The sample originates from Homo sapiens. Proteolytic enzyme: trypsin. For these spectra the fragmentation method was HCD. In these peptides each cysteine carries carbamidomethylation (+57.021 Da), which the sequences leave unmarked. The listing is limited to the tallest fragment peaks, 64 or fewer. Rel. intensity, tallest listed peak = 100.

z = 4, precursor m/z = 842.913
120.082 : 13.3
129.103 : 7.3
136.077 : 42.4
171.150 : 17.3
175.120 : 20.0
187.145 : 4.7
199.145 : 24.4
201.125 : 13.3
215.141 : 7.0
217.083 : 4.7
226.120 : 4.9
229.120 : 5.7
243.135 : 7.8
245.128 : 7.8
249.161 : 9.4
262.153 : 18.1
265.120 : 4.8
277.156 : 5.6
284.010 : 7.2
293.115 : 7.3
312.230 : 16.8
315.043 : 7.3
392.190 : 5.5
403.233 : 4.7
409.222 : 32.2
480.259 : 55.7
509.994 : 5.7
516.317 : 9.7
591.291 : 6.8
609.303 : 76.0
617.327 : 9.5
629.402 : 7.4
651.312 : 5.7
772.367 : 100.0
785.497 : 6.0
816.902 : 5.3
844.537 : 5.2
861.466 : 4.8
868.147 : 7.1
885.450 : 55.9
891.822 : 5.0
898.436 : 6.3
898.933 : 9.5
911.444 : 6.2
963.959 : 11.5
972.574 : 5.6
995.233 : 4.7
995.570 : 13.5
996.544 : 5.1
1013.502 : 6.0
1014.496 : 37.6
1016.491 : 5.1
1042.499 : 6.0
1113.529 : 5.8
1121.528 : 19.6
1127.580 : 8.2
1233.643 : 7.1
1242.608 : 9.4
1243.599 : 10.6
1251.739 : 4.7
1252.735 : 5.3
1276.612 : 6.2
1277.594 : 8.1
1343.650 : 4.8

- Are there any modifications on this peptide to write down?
  No reportable modification.

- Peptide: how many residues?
  The peptide is 28 residues long.

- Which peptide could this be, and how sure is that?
  GVNSFKMFMAYKDLYMVTDLELYEAFSR
Probability: 0.99

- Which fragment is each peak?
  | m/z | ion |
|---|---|
| 120.08 | F immonium |
| 129.10 | a2 |
| 136.08 | Y immonium |
| 175.12 | y1 |
| 201.13 | int. VT |
| 215.14 | int. LE-CO |
| 217.08 | int. TD |
| 229.12 | int. DL |
| 243.14 | int. LE |
| 245.13 | y2-NH3 |
| 249.16 | int. LY-CO |
| 262.15 | y2 |
| 265.12 | int. YE-CO |
| 277.16 | int. LY |
| 293.12 | int. YE |
| 392.19 | y3-NH3 |
| 409.22 | y3 |
| 480.26 | y4 |
| 591.29 | y5-H2O |
| 609.30 | y5 |
| 772.37 | y6 |
| 816.90 | b14(2+) |
| 885.45 | y7 |
| 898.44 | b15(2+) |
| 898.93 | b15(2+)+i |
| 911.44 | b8 |
| 963.96 | b16(2+) |
| 1014.50 | y8 |
| 1042.50 | b9 |
| 1113.53 | b10 |
| 1121.53 | b19(2+) |
| 1127.58 | y9 |
| 1242.61 | y10 |
| 1343.65 | y11 |

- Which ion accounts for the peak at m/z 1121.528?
  m/z 1121.528, ion b19(2+), the first 19 residues (GVNSFKMFMAYKDLYMVTD), charge 2+.

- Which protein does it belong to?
  Dihydropyrimidinase (DPYS, Q14117), residues 154 to 181.